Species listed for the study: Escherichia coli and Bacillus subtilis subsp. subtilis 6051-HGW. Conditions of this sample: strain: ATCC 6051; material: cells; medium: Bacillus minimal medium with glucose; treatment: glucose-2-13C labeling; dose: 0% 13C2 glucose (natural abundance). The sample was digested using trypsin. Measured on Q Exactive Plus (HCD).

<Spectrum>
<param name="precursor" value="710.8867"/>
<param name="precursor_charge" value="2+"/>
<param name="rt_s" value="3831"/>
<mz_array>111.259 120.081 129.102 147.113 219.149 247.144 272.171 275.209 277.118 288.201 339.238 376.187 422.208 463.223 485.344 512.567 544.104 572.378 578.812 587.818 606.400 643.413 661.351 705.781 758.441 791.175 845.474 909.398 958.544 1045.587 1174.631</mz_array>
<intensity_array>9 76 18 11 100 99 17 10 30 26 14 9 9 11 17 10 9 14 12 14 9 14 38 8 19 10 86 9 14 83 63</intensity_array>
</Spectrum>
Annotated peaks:
y1 +K: 147.113
y2 +K: 275.209
y4 +PL: 485.344
y5 +S: 572.378
y6 +A: 643.413
y7 +D: 758.441
y8 +S: 845.474
y10 +SL: 1045.587
y11 +E: 1174.631
y11(2+): 587.818
y12(2+) +F: 661.351
b2 +VF: 247.144
b3 +E: 376.187
b4 +S: 463.223
y1-H2O: 129.102
y11-H2O(2+): 578.812
a2: 219.149
FE internal: 277.118
PLK internal: 339.238
imm. F: 120.081
Possible peptides:
1) VFESLSDASPLKK: 0.99
Mods: none
Calculated mass: 1419.7609 Da
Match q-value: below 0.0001
Protein match: 3-isopropylmalate dehydrogenase (leuB, P05645)
Location: 110-122
Taxon: Bacillus subtilis
Stretches of unproven order: P10-L11